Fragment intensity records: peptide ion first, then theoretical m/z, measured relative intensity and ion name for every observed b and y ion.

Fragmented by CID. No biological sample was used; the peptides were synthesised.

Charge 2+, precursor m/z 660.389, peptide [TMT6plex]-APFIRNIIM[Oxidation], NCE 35
279.137 28 y2
301.207 416 b1
407.760 83 b5++
464.782 111 b6++
521.324 333 b7++
545.328 83 b3
577.866 999 b8++
1019.571 638 y8
1041.641 55 b7
1154.725 55 b8

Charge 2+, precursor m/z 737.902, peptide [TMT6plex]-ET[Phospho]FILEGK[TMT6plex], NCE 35
359.213 100 b1
376.276 160 y1
433.297 290 y2
540.227 180 b2
558.799 10 y7++
562.340 190 y3
675.424 490 y4
687.295 80 b3
788.508 210 y5
800.379 250 b4
913.463 130 b5
935.576 999 y6
1042.506 170 b6
1099.527 60 b7
1116.590 60 y7

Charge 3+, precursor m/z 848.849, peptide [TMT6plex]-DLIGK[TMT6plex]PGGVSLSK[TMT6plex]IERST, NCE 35
345.197 500 b1
363.199 143 y3
458.281 303 b2
492.241 89 y4
493.326 464 b5++
525.311 54 y7++
541.852 18 b6++
570.363 89 b7++
571.365 303 b3
598.874 143 b8++
605.325 54 y5
625.369 71 y9++
628.387 89 b4
648.408 196 b9++
674.904 36 y10++
691.924 161 b10++
703.414 71 y11++
731.925 54 y12++
748.466 125 b11++
780.451 999 y13++
791.982 89 b12++
959.080 125 y14++
962.583 54 y6
970.611 107 b13++
985.645 303 b5
987.591 856 y15++
1027.153 143 b14++
1044.133 446 y16++
1049.615 161 y7
1082.697 54 b6
1091.674 357 b15++
1100.675 874 y17++
1139.719 54 b7
1162.699 214 y8
1196.740 143 b8
1249.731 196 y9
1295.809 36 b9
1348.800 54 y10
1405.821 71 y11
1462.843 36 y12
1559.895 446 y13

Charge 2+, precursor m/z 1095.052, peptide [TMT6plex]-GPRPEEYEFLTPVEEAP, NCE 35
445.193 20 y4
544.261 160 y5
641.314 50 y6
667.833 50 b9++
724.375 40 b10++
742.362 30 y7
766.441 90 b5
774.898 110 b11++
823.425 260 b12++
855.446 30 y8
872.959 130 b13++
895.484 40 b6
903.433 40 y15++
937.480 360 b14++
951.960 140 y16++
1002.514 759 y9
1037.520 999 b16++
1058.547 160 b7
1187.589 30 b8
1334.658 70 b9
1447.742 80 b10
1548.790 210 b11
1645.842 340 b12
1649.758 10 y14
1744.911 50 b13
1873.953 20 b14

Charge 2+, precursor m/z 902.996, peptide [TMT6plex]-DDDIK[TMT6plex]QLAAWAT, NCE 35
345.197 20 b1
460.224 70 b2
575.251 190 b3
587.329 90 b6++
643.871 220 b7++
679.390 490 b8++
688.335 20 b4
714.909 999 b9++
807.948 659 b10++
843.467 919 b11++
1045.593 30 b5
1117.657 20 y8
1173.652 20 b6
1230.741 110 y9
1286.736 20 b7
1345.768 40 y10
1357.773 30 b8
1428.810 30 b9
1460.795 20 y11

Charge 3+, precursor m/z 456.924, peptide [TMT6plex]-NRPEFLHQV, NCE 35
246.145 38 y2
250.661 38 b2++
363.708 38 b4++
383.204 13 y3
437.243 38 b5++
493.785 167 b6++
562.314 999 b7++
626.343 90 b8++
986.562 13 b6

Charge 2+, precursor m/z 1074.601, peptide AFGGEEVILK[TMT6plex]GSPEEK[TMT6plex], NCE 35
376.276 160 y1
505.318 30 y2
673.408 240 y8++
690.309 200 b7
729.950 440 y9++
731.414 20 y4
803.393 130 b8
822.446 40 b14++
875.467 30 y6
886.967 30 b15++
908.527 20 y12++
916.477 80 b9
937.038 10 y13++
1039.083 20 y15++
1232.725 999 y7
1345.809 370 y8
1458.893 150 y9
1687.004 80 y11
1772.927 100 b15

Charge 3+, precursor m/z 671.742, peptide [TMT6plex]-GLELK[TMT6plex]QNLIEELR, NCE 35
288.203 430 y2
400.276 10 b2
417.246 100 y3
443.753 649 y7++
500.334 140 b5++
529.318 20 b3
546.288 90 y4
564.363 290 b6++
621.385 999 b7++
642.402 20 b4
659.372 180 y5
677.927 559 b8++
734.469 380 b9++
772.456 110 y6
798.990 609 b10++
863.511 949 b11++
886.499 260 y7
920.053 200 b12++
999.660 60 b5
1014.558 80 y8
1127.719 110 b6
1241.762 10 b7
1354.846 10 b8

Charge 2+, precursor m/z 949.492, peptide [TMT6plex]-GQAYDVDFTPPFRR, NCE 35
415.250 50 b2
486.287 50 b3
567.806 20 y9++
649.351 70 b4
672.394 90 y5
742.370 10 y12++
764.378 999 b5
773.442 30 y6
862.436 260 b13++
863.446 120 b6
920.510 500 y7
978.473 949 b7
1035.537 20 y8
1125.541 60 b8
1134.605 300 y9
1226.589 140 b9
1249.632 20 y10
1723.864 140 b13

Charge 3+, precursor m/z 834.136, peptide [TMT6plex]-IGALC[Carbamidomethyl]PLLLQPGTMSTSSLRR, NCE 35
331.220 50 y2
343.254 250 b1
360.212 33 y6++
400.276 117 b2
403.728 17 y7++
444.304 17 y3
469.248 67 y8++
471.313 333 b3
519.772 117 y9++
531.336 83 y4
548.282 50 y10++
584.397 333 b4
596.809 533 y11++
618.368 200 y5
660.838 133 y12++
717.380 216 y13++
719.416 83 y6
744.428 932 b5
773.922 50 y14++
806.448 666 y7
841.480 17 b6
878.991 300 y16++
937.488 100 y8
954.564 549 b7
959.006 350 y17++
1015.548 316 y18++
1038.536 67 y9
1051.066 133 y19++
1067.648 316 b8
1079.577 999 y20++
1095.557 83 y10
1163.645 500 b20++
1180.733 233 b9
1192.610 333 y11
1308.791 283 b10
1320.669 50 y12
1433.753 33 y13

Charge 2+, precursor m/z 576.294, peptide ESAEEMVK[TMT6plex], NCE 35
217.082 10 b2
288.119 60 b3
376.276 999 y1
417.162 50 b4
432.739 20 y5++
468.257 20 y6++
475.344 380 y2
511.773 200 y7++
546.204 240 b5
606.385 210 y3
677.245 140 b6
735.427 140 y4
776.313 290 b7
864.470 140 y5
935.507 30 y6
1022.539 30 y7

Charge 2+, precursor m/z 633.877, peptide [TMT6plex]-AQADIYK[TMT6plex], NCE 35
301.207 100 b1
376.276 280 y1
419.747 20 y5++
429.266 70 b2
483.777 40 y6++
500.303 110 b3
539.339 150 y2
615.330 999 b4
652.423 450 y3
728.414 150 b5
767.450 100 y4
838.487 130 y5
891.477 120 b6
966.546 80 y6